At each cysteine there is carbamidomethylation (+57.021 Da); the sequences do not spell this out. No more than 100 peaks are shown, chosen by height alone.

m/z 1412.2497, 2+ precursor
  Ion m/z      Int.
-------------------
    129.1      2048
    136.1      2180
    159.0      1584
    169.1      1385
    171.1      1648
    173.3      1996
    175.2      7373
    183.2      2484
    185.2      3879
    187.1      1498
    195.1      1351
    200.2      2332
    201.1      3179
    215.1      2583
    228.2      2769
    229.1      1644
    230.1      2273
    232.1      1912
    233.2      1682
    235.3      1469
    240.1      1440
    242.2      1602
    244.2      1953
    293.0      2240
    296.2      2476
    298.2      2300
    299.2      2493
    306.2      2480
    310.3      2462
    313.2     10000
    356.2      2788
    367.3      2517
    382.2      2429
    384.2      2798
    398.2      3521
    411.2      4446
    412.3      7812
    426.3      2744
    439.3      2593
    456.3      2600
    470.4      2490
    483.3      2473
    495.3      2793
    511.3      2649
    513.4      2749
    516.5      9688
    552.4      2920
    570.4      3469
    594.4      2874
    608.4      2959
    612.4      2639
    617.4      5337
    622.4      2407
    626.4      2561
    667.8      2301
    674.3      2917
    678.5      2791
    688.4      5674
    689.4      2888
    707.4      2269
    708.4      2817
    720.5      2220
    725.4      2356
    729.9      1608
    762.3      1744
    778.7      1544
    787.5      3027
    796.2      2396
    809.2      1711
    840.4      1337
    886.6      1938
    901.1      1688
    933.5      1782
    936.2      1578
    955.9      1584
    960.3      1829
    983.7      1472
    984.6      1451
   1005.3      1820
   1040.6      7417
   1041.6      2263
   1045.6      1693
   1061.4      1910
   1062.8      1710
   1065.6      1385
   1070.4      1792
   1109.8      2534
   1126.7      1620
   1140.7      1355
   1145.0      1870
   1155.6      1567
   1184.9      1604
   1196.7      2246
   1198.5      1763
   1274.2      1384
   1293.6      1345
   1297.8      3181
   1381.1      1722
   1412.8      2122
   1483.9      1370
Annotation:
y1	175.2
y2	306.2
y4	516.5
y5	617.4
y6	688.4
y7	787.5
y8	886.6
y9	983.7
y10	1040.6
y12	1196.7
y13	1297.8
y15	1483.9
b2	185.2
b3	313.2
b4	412.3
b5	511.3
b6	612.4
b7	725.4
b3-NH3	296.2
b6-H2O	594.4
b7-H2O	707.4
b7-NH3	708.4
a4	384.2
a5	483.3
y6 M+1	689.4
y10 M+1	1041.6
Possible peptides:
1. LAQVVTLADGESGVADTGVGPVVATPIMR (prob. 0.99)
Chemical formula: C122H207N33O41S; Monoisotopic mass: 2822.4848 Da; Error: +0.0 ppm; Share of listed intensity explained: 39%; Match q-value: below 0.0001

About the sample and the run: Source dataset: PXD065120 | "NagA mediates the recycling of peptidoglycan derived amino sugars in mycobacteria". The sample comes from Mycolicibacterium smegmatis. Sample details: material: whole cells; medium: Middlebrook 7H9; time: mid-exponential phase (OD600 0.8); genotype: wild type. The peptides come from proteins digested with trypsin. The instrument in this experiment was Orbitrap Fusion. Fragment tolerance: 0.5 m/z.